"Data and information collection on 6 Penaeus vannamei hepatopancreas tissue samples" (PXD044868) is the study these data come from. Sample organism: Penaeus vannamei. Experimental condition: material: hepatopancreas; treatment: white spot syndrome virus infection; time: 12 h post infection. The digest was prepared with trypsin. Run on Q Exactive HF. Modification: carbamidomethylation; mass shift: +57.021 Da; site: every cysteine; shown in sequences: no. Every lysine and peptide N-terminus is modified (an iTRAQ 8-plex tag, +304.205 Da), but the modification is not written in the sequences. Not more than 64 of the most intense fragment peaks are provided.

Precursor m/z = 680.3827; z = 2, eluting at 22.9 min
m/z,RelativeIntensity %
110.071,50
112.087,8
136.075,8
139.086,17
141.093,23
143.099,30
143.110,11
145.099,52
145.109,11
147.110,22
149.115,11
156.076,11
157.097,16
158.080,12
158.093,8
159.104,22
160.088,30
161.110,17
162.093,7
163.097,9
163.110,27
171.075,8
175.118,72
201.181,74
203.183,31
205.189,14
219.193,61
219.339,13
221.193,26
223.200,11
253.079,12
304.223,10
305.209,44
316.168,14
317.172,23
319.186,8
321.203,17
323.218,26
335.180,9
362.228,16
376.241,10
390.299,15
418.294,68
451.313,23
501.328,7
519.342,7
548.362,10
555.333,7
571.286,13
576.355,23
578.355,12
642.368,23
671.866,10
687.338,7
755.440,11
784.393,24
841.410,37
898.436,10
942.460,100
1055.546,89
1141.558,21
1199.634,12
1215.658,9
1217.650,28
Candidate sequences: {"ITGPPANTER": "confident, 98%"}
Mods: only the fixed ones | Formula: C51[13C]7H98N17[15N]O19 | Calculated monoisotopic mass: 1358.7461 Da | Backbone bonds with an ion: 5 of 9 | Measured neutral mass: 1358.751 Da | Order taken from the database: P5-E9
Fragment ions: {"y1": 175.118, "y6": 687.338, "y7": 784.393, "y8": 841.410, "y9": 942.460, "b1": 418.294, "b2": 519.342, "b3": 576.355, "y1-NH3": 158.093, "b2-H2O": 501.328, "a1": 390.299, "a3": 548.362, "parent-NH3++": 671.866, "imm. R-NH3": 112.087, "intact tag": 305.209}